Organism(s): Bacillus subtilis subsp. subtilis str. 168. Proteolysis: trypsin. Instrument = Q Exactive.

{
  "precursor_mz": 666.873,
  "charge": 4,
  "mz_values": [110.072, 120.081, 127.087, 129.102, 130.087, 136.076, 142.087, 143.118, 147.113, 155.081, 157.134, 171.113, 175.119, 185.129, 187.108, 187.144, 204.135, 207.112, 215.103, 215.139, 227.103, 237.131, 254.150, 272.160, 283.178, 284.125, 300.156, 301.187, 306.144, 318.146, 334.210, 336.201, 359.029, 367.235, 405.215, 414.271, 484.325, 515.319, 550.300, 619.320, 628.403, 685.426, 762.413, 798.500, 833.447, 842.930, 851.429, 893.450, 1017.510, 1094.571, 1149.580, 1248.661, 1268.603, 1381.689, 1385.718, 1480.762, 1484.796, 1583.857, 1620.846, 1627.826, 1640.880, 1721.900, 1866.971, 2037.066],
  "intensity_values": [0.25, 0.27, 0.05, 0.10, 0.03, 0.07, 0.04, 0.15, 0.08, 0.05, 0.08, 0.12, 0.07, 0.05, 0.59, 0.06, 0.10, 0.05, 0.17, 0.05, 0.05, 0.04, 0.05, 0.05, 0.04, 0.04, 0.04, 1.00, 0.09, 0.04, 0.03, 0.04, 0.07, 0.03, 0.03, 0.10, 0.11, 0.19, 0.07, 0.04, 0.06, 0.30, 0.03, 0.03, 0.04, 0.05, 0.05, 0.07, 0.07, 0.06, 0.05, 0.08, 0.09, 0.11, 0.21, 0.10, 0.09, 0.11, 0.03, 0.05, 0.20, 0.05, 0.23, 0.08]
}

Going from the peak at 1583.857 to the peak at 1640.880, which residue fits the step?
The gap amounts to 57.023; the matching residue is glycine (G) at residue mass 57.021.

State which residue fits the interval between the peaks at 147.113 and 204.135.
A difference of 57.022 is observed; it matches glycine (G), residue mass 57.021.

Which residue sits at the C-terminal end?
The residue is lysine (K).

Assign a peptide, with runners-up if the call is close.
LADLHSVDQGIVHVVGPELGLTLPGK
Probability correct: 99%
Could also be: -

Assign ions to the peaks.
110.072 immonium H; 127.087 int(GP-28); 129.102 y1-18; 130.087 y1-17; 143.118 int(GI-28); 147.113 y1; 155.081 int(GP); 157.134 a2; 171.113 int(GI); 185.129 b2; 187.108 y2-17; 187.144 int(LT-28); 204.135 y2; 215.103 int(VD); 215.139 int(LT); 227.103 int(PE); 254.150 int(VGP); 272.160 a3; 283.178 y3-18; 284.125 int(GPE); 300.156 b3; 301.187 y3; 334.210 y7-18^2; 336.201 int(VHV); 414.271 y4; 515.319 y5; 550.300 b5; 619.320 b6-18; 628.403 y6; 685.426 y7; 851.429 b8; 1149.580 b11; 1248.661 b12; 1385.718 b13; 1484.796 b14; 1583.857 b15; 1640.880 b16; 1866.971 b18; 2037.066 b20

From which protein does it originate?
3-isopropylmalate dehydratase large subunit (leuC, P80858), residues 97 to 122.

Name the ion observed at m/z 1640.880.
The ion b16 accounts for m/z 1640.880: the first 16 residues (LADLHSVDQGIVHVVG), charge 1+.

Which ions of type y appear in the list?
y1, y2, y3, y4, y5, y6 and y7.